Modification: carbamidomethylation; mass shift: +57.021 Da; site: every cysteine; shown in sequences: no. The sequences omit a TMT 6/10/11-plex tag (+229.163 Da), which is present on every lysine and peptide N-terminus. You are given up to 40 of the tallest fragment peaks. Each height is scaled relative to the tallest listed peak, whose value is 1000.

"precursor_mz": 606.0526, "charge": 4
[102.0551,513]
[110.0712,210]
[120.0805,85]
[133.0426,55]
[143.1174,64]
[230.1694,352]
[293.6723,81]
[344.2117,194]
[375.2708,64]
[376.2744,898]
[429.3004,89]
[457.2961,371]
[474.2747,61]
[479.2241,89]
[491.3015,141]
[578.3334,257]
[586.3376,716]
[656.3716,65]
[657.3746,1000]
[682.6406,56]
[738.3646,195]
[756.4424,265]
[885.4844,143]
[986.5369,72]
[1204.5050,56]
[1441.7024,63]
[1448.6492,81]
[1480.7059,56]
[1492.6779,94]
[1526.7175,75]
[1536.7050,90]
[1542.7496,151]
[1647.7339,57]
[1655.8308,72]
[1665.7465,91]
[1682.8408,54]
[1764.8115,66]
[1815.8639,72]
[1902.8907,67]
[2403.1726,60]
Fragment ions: none
Peptide: no reliable match

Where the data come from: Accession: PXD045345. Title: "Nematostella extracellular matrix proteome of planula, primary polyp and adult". The sample was taken from Nematostella vectensis. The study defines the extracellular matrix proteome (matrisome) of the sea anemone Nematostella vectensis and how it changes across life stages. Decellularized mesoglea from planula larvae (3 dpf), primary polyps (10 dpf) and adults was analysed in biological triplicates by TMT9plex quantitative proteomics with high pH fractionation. Experimental condition: material: decellularized mesoglea (extracellular matrix). Protein cleavage by trypsin. Mass spectrometer used: Q Exactive.